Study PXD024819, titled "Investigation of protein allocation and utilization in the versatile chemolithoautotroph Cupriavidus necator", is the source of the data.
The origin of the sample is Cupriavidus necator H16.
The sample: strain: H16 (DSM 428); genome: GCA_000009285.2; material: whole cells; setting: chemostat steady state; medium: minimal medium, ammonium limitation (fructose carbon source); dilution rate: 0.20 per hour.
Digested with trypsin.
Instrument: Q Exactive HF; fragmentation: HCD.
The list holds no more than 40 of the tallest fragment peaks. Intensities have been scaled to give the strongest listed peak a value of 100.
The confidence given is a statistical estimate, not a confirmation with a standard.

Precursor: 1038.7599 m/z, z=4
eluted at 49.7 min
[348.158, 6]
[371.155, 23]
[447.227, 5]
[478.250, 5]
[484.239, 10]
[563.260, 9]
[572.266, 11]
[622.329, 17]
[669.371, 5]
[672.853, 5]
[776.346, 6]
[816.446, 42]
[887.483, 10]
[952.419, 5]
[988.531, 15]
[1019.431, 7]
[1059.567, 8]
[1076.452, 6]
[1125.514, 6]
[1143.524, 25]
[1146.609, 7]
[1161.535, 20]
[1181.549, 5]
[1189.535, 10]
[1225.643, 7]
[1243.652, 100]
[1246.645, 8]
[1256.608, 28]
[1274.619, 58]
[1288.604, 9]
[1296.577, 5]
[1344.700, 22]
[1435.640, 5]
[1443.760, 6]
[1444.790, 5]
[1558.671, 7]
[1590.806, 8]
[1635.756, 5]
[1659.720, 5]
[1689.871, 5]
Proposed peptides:
1. YVIGHVC(cam)SGSTIPASDIYENEGIVM(ox)VTPSATAPQLTETK (prob. 0.45)
2. YVIGHVC(cam)SGSTLPASDIYENEGIVM(ox)VTPSATAPQLTETK (prob. 0.45)
Annotation (first sequence): 348.158 is M(ox)VT internal; 371.155 is PASD internal; 447.227 is VM(ox)VT internal; 478.250 is y4; 484.239 is PASDI internal; 572.266 is b11-H2O²⁺; 622.329 is y12²⁺; 669.371 is b6; 672.853 is y13²⁺; 816.446 is y7; 887.483 is y8; 988.531 is y9; 1059.567 is y10; 1143.524 is b11-H2O; 1146.609 is y11; 1161.535 is b11; 1225.643 is y12-H2O; 1243.652 is y12; 1256.608 is b12-H2O; 1274.619 is b12; 1344.700 is y13; 1443.760 is y14; 1590.806 is y15; 1689.871 is y16